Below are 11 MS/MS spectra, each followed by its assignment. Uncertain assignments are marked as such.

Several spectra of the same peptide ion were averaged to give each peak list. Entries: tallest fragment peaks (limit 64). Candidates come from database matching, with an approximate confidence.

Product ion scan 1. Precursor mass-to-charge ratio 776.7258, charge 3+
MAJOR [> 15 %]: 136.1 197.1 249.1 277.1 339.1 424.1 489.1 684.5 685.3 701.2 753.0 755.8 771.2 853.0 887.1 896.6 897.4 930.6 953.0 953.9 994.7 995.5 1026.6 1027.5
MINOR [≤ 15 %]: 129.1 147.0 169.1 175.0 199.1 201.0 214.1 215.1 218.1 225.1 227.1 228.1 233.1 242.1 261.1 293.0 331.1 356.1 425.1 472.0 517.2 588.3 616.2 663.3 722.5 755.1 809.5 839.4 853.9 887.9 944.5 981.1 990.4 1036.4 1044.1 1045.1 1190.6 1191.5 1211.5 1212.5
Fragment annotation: y16(2+) 953.0, y15(2+) 896.6, y17(2+) 1026.6, Y immonium 136.1, y14(2+) 853.0, a2 249.1, y11(2+) 684.5, b3 424.1, y12(2+) 753.0, y4 489.1, b2 277.1, y6 701.2, y10 1211.5, y1 175.0, y13(2+) 809.5, y18(3+) 722.5, y5 588.3, y2-H2O 214.1, y4-NH3 472.0
Hits:
#1 YIM[Oxidation]LSSIHRPYSYIVPC[Carbamidomethyl]GR: 99%

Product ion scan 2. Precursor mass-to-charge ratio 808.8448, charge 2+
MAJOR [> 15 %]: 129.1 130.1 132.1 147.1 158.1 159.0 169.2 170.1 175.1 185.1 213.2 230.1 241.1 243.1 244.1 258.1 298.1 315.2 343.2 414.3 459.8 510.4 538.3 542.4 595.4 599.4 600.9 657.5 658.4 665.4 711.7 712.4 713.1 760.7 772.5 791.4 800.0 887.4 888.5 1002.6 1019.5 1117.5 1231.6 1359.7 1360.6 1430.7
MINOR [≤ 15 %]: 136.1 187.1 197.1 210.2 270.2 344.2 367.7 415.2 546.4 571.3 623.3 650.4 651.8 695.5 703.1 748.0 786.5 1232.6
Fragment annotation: y3 343.2, b7-H2O 712.4, y14 1359.7, a2 230.1, y10 1002.6, y8 772.5, y1 147.1, b3 315.2, y11 1117.5, y4 414.3, y12 1231.6, y6 542.4, b2 258.1, y1-H2O 129.1, y9 887.4, y14 isotope 1360.6, y7 657.5, y15 1430.7, y9 isotope 888.5, parent-H2O(2+) 800.0, y13(2+) 651.8, y12 isotope 1232.6
Hits:
#1 WAGANDDDDDGAAPVK: 99%

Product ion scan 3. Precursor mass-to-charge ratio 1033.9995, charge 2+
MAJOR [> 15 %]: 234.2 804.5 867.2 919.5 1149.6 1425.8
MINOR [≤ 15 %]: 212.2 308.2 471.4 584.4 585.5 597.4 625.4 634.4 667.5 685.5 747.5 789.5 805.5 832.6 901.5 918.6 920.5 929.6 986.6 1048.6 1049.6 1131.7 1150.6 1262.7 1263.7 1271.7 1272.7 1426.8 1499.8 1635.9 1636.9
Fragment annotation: y16(2+) 867.2, y8 804.5, y11 1149.6, y9 919.5, y2 234.2, y13 1425.8, b7 805.5, y6 634.4, y12 1262.7, y11 isotope 1150.6, y13 isotope 1426.8, y15 1635.9, b6-NH3 625.4, y15 isotope 1636.9, y10 1048.6, b11 1263.7, y9 isotope 920.5, y7 747.5, b8 918.6, y10 isotope 1049.6
Hits:
#1 YGNPPIYITEN[Deamidated]GIGDIDSK: 99%

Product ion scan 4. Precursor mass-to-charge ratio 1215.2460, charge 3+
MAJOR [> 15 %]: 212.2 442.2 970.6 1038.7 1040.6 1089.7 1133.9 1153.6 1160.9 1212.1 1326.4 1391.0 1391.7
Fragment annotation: y23(2+) 1326.4, y18(2+) 1038.7, y24(2+) 1391.0, y21(2+) 1212.1
Hits:
#1 VYASANDAAENN[Deamidated]FVTHWLNTHASM[Oxidation]EPIVIAANR: 15%
#2 VYASANDAAENNFVTHWLN[Deamidated]THASM[Oxidation]EPIVIAANR: 15%
#3 VYASANDAAENNFVTHWLNTHASM[Oxidation]EPIVIAAN[Deamidated]R: 10%
#4 VYASAN[Deamidated]DAAENNFVTHWLNTHASM[Oxidation]EPIVIAANR: 5%

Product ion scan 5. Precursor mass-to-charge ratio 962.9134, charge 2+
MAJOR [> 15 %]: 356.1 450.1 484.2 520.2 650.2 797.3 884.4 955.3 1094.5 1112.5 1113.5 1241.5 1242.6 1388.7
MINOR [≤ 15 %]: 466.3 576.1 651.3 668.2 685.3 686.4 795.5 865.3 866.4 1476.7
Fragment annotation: y12 1112.5, y13 1241.5, y4 484.2, y12 isotope 1113.5, b8 884.4, y13 isotope 1242.6, y14 1388.7, b4 450.1, y12-H2O 1094.5, b5-NH3 520.2, y9-H2O 865.3, y16(2+) or b7-H2O 795.5, y4-H2O 466.3
Hits:
#1 YGDNSFEASASPSGASYSK: 90%

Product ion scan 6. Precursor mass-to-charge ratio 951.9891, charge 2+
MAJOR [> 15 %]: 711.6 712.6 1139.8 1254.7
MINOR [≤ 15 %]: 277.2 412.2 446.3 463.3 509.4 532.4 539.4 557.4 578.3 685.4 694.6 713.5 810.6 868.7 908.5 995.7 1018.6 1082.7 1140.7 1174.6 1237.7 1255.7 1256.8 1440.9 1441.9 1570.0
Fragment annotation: y7 711.6, y7 isotope 712.6, y12 1139.8, y13 1254.7, y10 995.7, y13 isotope 1255.7, y14 1440.9, y12 isotope 1140.7, y11 1082.7, b4 463.3, y14 isotope 1441.9, y8 810.6, y7-NH3 694.6, y5 557.4, y15 1570.0, y13-NH3 1237.7, b11-H2O 1174.6, b8 908.5, b9-H2O 1018.6
Hits:
#1 VSFEWDGSQGVPGAVLVR: 99%

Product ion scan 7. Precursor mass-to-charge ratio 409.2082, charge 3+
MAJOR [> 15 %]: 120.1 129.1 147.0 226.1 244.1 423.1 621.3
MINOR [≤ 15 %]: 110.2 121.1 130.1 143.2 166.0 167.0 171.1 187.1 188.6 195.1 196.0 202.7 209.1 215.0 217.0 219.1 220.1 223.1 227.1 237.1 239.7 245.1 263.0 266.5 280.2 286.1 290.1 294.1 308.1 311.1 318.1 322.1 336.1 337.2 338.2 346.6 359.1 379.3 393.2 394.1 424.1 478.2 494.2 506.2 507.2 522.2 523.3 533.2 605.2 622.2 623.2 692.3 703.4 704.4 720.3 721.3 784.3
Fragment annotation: y2 244.1, F immonium 120.1, b6 621.3, y1 147.0, y1-H2O 129.1, y2-H2O 226.1, b3 336.1, y4 or b5 506.2, b4 393.2, b6 isotope 622.2, a3 308.1, y3 359.1, b6(2+) 311.1, b3-H2O 318.1, b4 isotope 394.1, b2-H2O 217.0
Hits:
#1 YATGIN[Deamidated]VFDPK: 99%

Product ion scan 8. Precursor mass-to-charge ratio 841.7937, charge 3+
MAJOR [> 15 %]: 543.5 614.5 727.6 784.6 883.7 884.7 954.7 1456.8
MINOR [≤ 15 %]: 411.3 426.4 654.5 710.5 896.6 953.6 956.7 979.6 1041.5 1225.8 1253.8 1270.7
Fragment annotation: y8 784.6, y9 883.7, y7 727.6, y10 954.7, y6 614.5, y5 543.5, b14 1456.8, y9 isotope 884.7, b7-NH3 or y7-NH3 710.5, y13 1253.8, b12 1270.7
Hits:
#1 VTNTPDVLTDDVADLAVGLAIAALR: 90%

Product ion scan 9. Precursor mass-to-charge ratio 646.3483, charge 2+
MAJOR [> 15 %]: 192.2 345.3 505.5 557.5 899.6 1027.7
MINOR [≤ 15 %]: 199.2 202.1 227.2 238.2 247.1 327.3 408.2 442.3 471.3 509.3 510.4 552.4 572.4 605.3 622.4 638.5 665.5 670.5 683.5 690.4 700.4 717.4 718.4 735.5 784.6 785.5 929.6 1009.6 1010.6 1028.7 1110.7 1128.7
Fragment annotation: y3 345.3, y8 899.6, y9 1027.7, y5 557.5, y9-H2O(2+) 505.5, y7 784.6, y3-H2O 327.3, y9-NH3 1010.6, y6 670.5, b2-H2O 247.1, y9 isotope 1028.7, b6 735.5, b5-NH3 605.3, b6-NH3 718.4, y7 isotope 785.5, y9-H2O 1009.6, b6-H2O 717.4, b5 622.4, b8-H2O 929.6, y10-H2O 1110.7
Hits:
#1 YTQDNIVLPTK: 99%

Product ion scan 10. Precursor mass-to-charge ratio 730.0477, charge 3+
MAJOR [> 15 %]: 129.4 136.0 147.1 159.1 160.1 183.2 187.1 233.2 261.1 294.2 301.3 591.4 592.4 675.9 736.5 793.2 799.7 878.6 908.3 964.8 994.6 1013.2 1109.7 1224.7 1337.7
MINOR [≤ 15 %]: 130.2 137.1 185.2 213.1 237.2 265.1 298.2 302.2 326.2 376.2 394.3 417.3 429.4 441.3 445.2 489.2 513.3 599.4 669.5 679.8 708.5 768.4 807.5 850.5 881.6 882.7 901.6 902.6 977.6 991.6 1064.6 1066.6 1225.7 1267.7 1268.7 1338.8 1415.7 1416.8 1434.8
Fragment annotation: y5 591.4, y16(2+) 908.3, Y immonium 136.0, y17(2+) 964.8, y2 294.2, a2 233.2, y13(2+) 736.5, b2 261.1, y1 147.1, y5 isotope 592.4, y14(2+) 793.2, b14(2+) 799.7, y15(2+) 850.5, b4 489.2, y12(2+) 679.8, a8 901.6
Hits:
#1 YPIDDLLVRPNADDPSLFK: 99%

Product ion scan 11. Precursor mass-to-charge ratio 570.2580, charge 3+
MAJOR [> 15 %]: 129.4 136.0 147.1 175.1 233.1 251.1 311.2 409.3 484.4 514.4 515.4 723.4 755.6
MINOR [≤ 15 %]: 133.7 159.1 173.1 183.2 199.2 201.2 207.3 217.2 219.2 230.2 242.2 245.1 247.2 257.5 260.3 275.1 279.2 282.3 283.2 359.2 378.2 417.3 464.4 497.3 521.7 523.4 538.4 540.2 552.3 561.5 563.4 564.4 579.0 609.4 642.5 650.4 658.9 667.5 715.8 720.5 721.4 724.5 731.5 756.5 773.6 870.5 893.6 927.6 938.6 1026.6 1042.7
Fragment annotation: y4 514.4, Y immonium 136.0, y1 175.1, y6 755.6, a2 251.1, y4 isotope 515.4, y8(2+) 464.4, y7 870.5, y5 642.5, y9 1042.7, y8 927.6, y9(2+) 521.7, y11(2+) 658.9, b2 279.2, y13(2+) 773.6, y10(2+) 579.0, y4-NH3 497.3, y6 isotope 756.5, y6(2+) 378.2, y3 417.3
Hits:
#1 YDNC[Carbamidomethyl]NN[Deamidated]GDLKPLER: 98%

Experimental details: The sample material stems from Zea mays. Dissociation method: HCD. Fragments were measured at unit resolution, so match them within 0.5 m/z.